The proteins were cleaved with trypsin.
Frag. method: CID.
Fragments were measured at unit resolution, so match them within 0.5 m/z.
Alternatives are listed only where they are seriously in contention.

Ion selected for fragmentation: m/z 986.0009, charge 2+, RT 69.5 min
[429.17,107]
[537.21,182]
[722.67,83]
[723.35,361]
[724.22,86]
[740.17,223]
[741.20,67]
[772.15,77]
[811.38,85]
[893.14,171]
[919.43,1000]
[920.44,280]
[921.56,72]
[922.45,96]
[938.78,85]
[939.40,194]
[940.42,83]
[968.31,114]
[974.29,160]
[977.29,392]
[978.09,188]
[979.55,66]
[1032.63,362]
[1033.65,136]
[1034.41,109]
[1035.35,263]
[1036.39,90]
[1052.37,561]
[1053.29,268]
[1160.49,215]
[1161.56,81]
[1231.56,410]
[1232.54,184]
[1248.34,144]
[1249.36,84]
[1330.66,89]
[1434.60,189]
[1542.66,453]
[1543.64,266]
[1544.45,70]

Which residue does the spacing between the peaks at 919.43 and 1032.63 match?
Difference 113.20, in line with leucine or isoleucine (L/I) (residue mass 113.08).

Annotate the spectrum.
y8 at 919.43; b10 at 1052.37; y14 at 1542.66; y11 at 1231.56; parent-H2O^2+ at 977.29; y9 at 1032.63; y6 at 723.35; y8 13C at 920.44; b10 13C at 1053.29; y14 13C at 1543.64; b10-NH3 at 1035.35; b7 at 740.17; y10 at 1160.49; b9 at 939.40; b14 at 1434.60; y11 13C at 1232.54; y4 at 537.21; y16^2+ at 893.14; y9 13C at 1033.65; b4 at 429.17; b10-NH3 13C at 1036.39; y12 at 1330.66; y6 13C at 724.22; b8 at 811.38; b9 13C at 940.42; y10 13C at 1161.56; y14^2+ at 772.15; b7 13C at 741.20

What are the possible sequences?
ADNQPDVAQLPVSVFQDK
Certainty: strong, 90%